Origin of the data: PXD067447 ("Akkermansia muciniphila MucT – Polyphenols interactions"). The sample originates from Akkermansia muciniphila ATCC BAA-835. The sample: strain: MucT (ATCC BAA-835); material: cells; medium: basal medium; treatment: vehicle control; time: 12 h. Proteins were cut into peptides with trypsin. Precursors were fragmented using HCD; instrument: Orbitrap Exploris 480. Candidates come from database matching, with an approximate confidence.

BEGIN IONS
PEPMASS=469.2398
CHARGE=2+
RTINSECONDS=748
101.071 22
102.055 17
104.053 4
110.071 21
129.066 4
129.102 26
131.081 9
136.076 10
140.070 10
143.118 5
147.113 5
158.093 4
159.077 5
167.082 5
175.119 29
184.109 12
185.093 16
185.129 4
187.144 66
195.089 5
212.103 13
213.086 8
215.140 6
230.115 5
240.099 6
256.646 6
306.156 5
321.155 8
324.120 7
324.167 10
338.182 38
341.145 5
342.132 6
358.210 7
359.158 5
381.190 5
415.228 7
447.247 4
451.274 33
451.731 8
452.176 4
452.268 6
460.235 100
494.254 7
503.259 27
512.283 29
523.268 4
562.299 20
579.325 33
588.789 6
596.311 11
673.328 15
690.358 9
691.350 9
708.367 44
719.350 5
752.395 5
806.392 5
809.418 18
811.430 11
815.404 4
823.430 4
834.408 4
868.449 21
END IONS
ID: QTEQLYR (0.99)
Molecular formula: C40H64N12O14 | Calculated mass: 936.4665 Da | Precursor mass error: -1.5 ppm | Cleavages seen: 5 of 6 | Protein: PpiC-type peptidyl-prolyl cis-trans isomerase (Amuc_0167, B2ULW7) | Protein's organism: Akkermansia muciniphila
Annotation: 460.235 = parent-H2O^2+; 708.367 = y5; 338.182 = y2; 579.325 = y4; 175.119 = y1; 101.071 = a1; 562.299 = y4-NH3; 809.418 = y6; 102.055 = imm(E); 212.103 = b2-H2O; 136.076 = imm(Y); 690.358 = y5-H2O; 691.350 = y5-NH3; 321.155 = y2-NH3; 213.086 = b2-NH3; 342.132 = b3-NH3; 341.145 = b3-H2O; 359.158 = b3; 230.115 = b2; 158.093 = y1-NH3
Likely also present: TISVHGPTTPGPNK, 3+, precursor 469.25. Ions: 147.113 = y1; 215.140 = b2; 358.210 = y3; 415.228 = y4; 512.283 = y5; 811.430 = y8; 868.449 = y9